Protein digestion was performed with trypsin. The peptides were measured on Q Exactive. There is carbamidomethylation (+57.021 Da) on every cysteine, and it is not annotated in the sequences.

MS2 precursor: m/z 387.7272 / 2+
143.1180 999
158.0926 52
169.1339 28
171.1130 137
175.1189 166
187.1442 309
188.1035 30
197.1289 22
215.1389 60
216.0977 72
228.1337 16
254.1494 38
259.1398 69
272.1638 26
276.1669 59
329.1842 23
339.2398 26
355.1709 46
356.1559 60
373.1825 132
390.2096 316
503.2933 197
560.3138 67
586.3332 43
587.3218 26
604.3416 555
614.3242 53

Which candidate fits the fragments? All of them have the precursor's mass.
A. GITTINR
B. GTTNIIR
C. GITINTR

Final answer: C, GITINTR.

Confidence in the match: secure
Matched peaks:
ion	m/z
y1	175.1189
y2	276.1669
y3	390.2096
y4	503.2933
y5	604.3416
b2	171.1130
b3	272.1638
y1-NH3	158.0926
y2-NH3	259.1398
y3-NH3	373.1825
y5-H2O	586.3332
b3-H2O	254.1494
a2	143.1180
int IT-CO	187.1442
int NT-CO	188.1035
int IT-H2O	197.1289
int IT	215.1389
int NT	216.0977
int IN	228.1337
int TIN	329.1842